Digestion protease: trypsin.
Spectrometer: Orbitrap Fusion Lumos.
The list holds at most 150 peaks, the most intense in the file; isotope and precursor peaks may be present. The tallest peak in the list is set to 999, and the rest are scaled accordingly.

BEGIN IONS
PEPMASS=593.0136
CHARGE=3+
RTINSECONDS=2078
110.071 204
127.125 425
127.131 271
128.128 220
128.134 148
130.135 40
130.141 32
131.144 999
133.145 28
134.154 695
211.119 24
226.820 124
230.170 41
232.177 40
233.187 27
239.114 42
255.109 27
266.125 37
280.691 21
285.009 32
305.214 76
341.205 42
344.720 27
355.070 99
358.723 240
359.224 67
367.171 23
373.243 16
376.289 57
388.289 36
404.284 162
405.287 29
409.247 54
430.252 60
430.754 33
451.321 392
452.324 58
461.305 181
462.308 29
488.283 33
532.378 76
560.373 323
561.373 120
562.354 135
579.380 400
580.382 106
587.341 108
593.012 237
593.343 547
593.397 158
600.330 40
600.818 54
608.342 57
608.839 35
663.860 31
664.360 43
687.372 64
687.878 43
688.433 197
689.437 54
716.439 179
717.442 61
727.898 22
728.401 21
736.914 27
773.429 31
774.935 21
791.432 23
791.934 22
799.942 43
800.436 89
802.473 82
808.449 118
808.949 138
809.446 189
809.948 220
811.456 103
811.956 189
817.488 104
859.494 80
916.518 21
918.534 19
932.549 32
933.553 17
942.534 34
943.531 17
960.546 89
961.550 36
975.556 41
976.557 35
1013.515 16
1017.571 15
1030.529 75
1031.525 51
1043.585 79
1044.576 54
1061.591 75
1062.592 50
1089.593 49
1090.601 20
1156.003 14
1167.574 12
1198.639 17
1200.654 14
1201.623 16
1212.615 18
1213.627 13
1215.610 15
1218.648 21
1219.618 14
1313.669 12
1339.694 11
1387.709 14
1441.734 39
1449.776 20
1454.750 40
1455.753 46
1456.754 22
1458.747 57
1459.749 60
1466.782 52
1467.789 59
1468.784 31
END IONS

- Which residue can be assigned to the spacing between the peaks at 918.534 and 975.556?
  Spacing 57.022 -> glycine (G), residue mass 57.021.

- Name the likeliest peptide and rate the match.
  [+304.2071]-VGVQNGTTHQK[+304.2071] (99%)

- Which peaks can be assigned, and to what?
  110.071 imm H
127.125 reporter ion
127.131 reporter ion
128.128 reporter ion
128.134 reporter ion
130.135 reporter ion
130.141 reporter ion
131.144 reporter ion
133.145 reporter ion
134.154 reporter ion
211.119 int. TH-CO
239.114 int. TH
266.125 int. HQ
305.214 tag ion
358.723 y3++
359.224 y3++ M+1
367.171 int. THQ
376.289 a1
404.284 b1
405.287 b1 M+1
409.247 y4++
451.321 y1
452.324 y1 M+1
461.305 b2
462.308 b2 M+1
488.283 y6++
532.378 a3
560.373 b3
561.373 y2-H2O
562.354 y2-NH3
579.380 y2
580.382 y2 M+1
587.341 prec-NH3+++
593.012 prec+++
600.330 y8-H2O++
600.818 y8-NH3++
663.860 b10++
664.360 b10++ M+1
687.372 y10++
687.878 y10++ M+1
688.433 b4
689.437 b4 M+1
716.439 y3
717.442 y3 M+1
802.473 b5
817.488 y4
859.494 b6
918.534 y5
932.549 a7
933.553 a7 M+1
942.534 b7-H2O
943.531 b7-H2O M+1
960.546 b7
961.550 b7 M+1
975.556 y6
976.557 y6 M+1
1043.585 b8-H2O
1061.591 b8
1062.592 b8 M+1
1089.593 y7
1090.601 y7 M+1

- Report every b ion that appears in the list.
  b1, b2, b3, b4, b5, b6, b7, b8 and b10.